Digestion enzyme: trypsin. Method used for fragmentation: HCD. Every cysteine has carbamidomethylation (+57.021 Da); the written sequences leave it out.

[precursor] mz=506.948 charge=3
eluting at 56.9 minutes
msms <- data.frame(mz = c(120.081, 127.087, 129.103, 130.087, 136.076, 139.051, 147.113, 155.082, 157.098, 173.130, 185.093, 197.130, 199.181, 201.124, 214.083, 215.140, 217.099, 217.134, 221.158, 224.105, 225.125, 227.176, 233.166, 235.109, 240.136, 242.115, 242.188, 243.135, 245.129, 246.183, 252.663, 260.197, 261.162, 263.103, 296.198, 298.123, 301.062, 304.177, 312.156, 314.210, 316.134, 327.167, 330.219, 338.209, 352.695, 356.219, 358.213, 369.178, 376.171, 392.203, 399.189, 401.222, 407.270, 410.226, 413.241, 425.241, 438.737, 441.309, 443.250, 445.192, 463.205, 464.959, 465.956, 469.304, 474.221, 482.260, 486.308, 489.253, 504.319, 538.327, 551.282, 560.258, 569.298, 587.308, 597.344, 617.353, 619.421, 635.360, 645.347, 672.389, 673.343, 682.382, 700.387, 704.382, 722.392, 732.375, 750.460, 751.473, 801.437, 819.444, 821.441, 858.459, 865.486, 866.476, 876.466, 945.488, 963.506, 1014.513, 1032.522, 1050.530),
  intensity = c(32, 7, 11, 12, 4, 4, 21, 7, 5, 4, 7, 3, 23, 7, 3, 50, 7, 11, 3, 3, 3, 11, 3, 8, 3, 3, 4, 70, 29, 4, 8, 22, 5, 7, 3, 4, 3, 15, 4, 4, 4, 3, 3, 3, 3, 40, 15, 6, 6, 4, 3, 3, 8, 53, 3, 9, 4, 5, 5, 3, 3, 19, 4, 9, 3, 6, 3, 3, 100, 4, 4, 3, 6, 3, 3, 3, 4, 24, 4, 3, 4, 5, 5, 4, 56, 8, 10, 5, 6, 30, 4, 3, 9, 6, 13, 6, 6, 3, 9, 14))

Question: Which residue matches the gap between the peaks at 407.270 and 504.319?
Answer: The match is proline (P): gap 97.049, residue mass 97.053.

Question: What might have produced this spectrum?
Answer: LELLSSGPSMPFIK (prob. 0.99)

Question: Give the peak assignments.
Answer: 147.113 = y1 | 260.197 = y2 | 407.270 = y3 | 504.319 = y4 | 252.663 = y4^2 | 635.360 = y5 | 722.392 = y6 | 819.444 = y7 | 410.226 = y7^2 | 876.466 = y8 | 438.737 = y8^2 | 963.506 = y9 | 1050.530 = y10 | 243.135 = b2 | 356.219 = b3 | 469.304 = b4 | 700.387 = b7 | 129.103 = y1-H2O | 130.087 = y1-NH3 | 242.188 = y2-H2O | 486.308 = y4-H2O | 704.382 = y6-H2O | 352.695 = y6-H2O^2 | 801.437 = y7-H2O | 401.222 = y7-H2O^2 | 858.459 = y8-H2O | 945.488 = y9-H2O | 1032.522 = y10-H2O | 225.125 = b2-H2O | 338.209 = b3-H2O | 538.327 = b5-H2O | 682.382 = b7-H2O | 215.140 = a2 | 441.309 = a4 | 127.087 = internal GP-CO | 155.082 = internal GP | 157.098 = internal PS-CO | 173.130 = internal LS-CO | 185.093 = internal PS | 199.181 = internal LL-CO | 201.124 = internal LS | 217.134 = internal PF-CO | 224.105 = internal SGP-H2O | 227.176 = internal LL | 233.166 = internal FI-CO | 242.115 = internal SGP | 245.129 = internal PF | 261.162 = internal FI | 296.198 = internal LLS-H2O | 298.123 = internal PSM-H2O | 314.210 = internal LLS | 316.134 = internal PSM | 358.213 = internal PFI | 376.171 = internal MPF | 443.250 = internal ELLS | 463.205 = internal SMPF | 489.253 = internal MPFI | 560.258 = internal PSMPF | 673.343 = internal PSMPFI | 120.081 = imm(F)

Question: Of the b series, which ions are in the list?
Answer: b2, b3, b4 and b7.

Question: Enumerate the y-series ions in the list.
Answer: y1, y2, y3, y4, y5, y6, y7, y8, y9 and y10.

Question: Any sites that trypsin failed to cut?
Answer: No missed sites.